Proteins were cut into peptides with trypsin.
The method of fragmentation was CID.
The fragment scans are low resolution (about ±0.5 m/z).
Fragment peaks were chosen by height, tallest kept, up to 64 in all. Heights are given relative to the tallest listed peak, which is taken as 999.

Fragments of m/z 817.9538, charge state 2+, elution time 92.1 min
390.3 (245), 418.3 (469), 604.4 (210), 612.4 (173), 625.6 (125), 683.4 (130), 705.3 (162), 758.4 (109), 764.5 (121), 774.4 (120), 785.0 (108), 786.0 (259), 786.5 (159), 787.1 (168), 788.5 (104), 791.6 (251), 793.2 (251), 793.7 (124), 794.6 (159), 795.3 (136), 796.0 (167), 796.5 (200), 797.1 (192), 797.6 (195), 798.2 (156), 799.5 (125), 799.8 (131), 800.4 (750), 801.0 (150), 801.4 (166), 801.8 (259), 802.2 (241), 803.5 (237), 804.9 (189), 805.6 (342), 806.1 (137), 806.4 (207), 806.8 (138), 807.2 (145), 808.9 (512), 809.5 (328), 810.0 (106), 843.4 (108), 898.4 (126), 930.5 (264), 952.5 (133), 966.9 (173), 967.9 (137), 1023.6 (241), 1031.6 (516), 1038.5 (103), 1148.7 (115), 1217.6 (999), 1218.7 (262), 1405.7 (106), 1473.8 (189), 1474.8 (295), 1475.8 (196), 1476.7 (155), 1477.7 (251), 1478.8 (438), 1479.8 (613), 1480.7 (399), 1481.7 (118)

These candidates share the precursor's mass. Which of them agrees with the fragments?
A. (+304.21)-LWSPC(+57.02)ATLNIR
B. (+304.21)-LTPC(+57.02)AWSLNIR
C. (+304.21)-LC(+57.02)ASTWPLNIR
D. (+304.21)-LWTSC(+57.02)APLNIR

(+304.21)-LWTSC(+57.02)APLNIR, labeled D.

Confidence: secure, 99%
Fragment ions:
390.3 → a1
418.3 → b1
604.4 → b2
612.4 → y5
683.4 → y6
764.5 → a4
774.4 → b4-H2O
808.9 → prec-H2O²⁺
843.4 → y7
930.5 → y8
952.5 → b5
1023.6 → b6
1031.6 → y9
1217.6 → y10
1218.7 → y10 13C